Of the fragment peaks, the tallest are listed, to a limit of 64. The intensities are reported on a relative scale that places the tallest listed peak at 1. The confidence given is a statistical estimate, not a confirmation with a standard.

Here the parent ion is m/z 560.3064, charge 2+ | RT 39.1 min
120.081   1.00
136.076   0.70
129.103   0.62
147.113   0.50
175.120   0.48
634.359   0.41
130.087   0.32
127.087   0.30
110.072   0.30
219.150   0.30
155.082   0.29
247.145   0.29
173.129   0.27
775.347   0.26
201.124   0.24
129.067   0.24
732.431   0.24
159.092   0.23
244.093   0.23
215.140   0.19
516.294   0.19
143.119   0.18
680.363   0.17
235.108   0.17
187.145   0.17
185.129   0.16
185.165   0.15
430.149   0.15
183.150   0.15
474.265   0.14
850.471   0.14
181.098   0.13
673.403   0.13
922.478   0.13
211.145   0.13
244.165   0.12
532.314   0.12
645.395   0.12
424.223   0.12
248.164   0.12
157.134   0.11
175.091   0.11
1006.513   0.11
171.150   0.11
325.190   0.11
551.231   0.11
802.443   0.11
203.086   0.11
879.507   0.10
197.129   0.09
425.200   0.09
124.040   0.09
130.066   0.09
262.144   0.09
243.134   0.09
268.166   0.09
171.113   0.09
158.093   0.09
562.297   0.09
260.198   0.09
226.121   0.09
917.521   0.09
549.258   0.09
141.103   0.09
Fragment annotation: 136.076 imm(Y), 129.103 y_1-H2O, 147.113 y_1, 634.359 y_5, 130.087 y_1-NH3, 173.129 a_2, 201.124 b_2, 424.223 y_3, 325.190 PIN internal, 268.166 GIP internal
Proposed peptide: LSN(+0.98)GIPINYK
Chance of being right: 0.95
Close rivals: none found
Molecular formula: C51H82N12O16; Calculated mass: 1118.5972 Da; Precursor error: +1.0 ppm; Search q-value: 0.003; Observed mass: 1118.598 Da; Residues the ladder does not order: L1-S2, N3-I5, P6-I7, N8-Y9

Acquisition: Proteolysis: trypsin. How were the ions fragmented? By HCD.